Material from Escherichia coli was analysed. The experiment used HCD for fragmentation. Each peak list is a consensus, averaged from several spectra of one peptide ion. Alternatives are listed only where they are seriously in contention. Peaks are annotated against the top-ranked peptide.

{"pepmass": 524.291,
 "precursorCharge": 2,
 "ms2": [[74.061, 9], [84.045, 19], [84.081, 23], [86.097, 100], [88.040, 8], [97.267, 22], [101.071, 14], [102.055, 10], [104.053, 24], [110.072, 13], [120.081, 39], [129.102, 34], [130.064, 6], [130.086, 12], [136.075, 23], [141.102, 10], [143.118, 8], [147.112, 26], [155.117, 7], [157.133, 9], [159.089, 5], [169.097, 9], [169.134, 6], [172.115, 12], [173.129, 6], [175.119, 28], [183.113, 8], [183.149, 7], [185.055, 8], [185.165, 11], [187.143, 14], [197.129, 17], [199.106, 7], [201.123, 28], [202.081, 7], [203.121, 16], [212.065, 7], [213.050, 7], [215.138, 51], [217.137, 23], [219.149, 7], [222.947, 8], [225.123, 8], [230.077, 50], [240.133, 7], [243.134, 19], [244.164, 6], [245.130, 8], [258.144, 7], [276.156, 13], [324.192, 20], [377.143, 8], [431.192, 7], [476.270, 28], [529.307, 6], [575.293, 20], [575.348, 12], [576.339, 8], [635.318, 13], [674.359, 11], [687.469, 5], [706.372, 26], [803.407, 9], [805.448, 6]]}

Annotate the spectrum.
147.11 y1
276.16 y2
476.27 y4
575.35 y5
706.37 y6
805.45 y7
243.13 b2
129.10 y1-H2O
130.09 y1-NH3
258.14 y2-H2O
225.12 b2-H2O
324.19 b3-H2O
102.06 a1
215.14 a2
84.05 immonium E-H2O
84.08 immonium K-NH3
86.10 immonium L/I
104.05 immonium M

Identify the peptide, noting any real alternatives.
ELVMVSLEK
Match confidence: high
Also possible: nothing close

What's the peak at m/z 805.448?
The ion observed at m/z 805.448 is y7. It represents the last 7 residues (VMVSLEK), charge 1+.

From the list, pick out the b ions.
b2.

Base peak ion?
Identity of m/z 86.097: immonium L/I - the immonium ion of leucine or isoleucine.

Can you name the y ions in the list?
y1, y2, y4, y5, y6 and y7.